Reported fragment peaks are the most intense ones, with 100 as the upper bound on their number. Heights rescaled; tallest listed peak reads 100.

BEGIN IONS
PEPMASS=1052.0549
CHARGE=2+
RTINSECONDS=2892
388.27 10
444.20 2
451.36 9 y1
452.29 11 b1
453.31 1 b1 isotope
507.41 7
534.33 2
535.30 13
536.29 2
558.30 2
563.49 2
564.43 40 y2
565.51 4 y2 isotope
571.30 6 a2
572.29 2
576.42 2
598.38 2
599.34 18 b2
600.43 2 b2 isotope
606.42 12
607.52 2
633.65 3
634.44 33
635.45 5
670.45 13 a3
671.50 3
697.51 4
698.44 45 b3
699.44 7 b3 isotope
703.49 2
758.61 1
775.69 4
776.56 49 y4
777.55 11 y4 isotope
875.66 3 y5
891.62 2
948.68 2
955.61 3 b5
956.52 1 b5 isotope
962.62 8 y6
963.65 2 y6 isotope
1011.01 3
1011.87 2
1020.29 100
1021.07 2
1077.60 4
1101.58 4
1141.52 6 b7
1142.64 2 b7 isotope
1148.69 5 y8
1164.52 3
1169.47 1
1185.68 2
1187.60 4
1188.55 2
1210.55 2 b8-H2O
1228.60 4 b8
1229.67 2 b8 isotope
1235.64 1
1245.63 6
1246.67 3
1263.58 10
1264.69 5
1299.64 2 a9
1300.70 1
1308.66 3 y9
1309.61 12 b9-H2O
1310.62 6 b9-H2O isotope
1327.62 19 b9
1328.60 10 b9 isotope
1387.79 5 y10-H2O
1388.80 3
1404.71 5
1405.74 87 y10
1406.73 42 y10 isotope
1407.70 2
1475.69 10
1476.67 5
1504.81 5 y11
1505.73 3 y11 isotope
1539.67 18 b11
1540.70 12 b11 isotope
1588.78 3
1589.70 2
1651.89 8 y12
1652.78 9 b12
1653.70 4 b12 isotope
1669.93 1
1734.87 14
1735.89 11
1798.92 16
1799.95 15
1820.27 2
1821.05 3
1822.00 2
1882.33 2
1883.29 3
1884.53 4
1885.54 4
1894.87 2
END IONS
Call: [iTRAQ8plex]-M[Oxidation]FVPC[Carbamidomethyl]GESVPDLK[iTRAQ8plex]
Estimated confidence: confident
PTMs: an iTRAQ 8-plex tag on the N-terminus, oxidation on M1, carbamidomethylation on C5 and an iTRAQ 8-plex tag on K13
Elemental formula: C79[13C]14H151N21[15N]2O27S2
Matched intensity: 57%
Backbone bonds with an ion: 10 of 12
Order not fixed by the main ion series: G6-E7, P10-D11

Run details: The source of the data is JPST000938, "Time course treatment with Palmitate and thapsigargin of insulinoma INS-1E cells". Sample organism: Rattus rattus. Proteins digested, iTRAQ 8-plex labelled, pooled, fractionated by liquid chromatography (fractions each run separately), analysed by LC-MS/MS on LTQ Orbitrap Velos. Conditions of this sample: material: INS-1E insulinoma cells; strain: INS-1E. Proteolysis: trypsin. Instrument and fragmentation method: LTQ Orbitrap Velos, CID. Fragment m/z values are accurate only to about 0.5.